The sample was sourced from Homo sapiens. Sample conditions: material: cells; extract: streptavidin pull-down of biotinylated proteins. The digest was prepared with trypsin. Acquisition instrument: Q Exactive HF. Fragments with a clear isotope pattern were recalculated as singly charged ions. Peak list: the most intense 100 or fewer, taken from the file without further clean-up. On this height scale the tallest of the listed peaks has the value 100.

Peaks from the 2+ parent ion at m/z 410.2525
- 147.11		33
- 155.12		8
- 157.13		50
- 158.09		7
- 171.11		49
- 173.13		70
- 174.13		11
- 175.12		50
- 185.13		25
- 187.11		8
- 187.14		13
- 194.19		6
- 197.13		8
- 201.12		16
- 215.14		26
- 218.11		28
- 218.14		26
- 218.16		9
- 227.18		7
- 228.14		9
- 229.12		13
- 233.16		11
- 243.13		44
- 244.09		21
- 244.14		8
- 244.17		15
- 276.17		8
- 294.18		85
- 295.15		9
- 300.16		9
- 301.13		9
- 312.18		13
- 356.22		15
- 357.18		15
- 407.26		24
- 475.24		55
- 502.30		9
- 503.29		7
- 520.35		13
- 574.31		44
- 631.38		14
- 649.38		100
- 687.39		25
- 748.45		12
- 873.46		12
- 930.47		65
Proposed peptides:
#1 AVEIIFK (99%)
Modifications: none | Chemical formula: C40H66N8O10 | Calculated mass: 818.4902 Da | Precursor error: +0.3 ppm | Backbone bonds with an ion: 6 of 6 | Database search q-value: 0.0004 | Protein's organism: Homo sapiens | Measured neutral mass: 818.490 Da | Specificity: one end was not made by the enzyme
Ion assignments:
ion	m/z
y(5)	649.38
y(2)	294.18
b(2)	171.11
y(1)	147.11
y(3)	407.26
EII internal	356.22
y(5)-H2O	631.38
y(4)	520.35
y(6)	748.45
b(3)	300.16
EIIF internal	503.29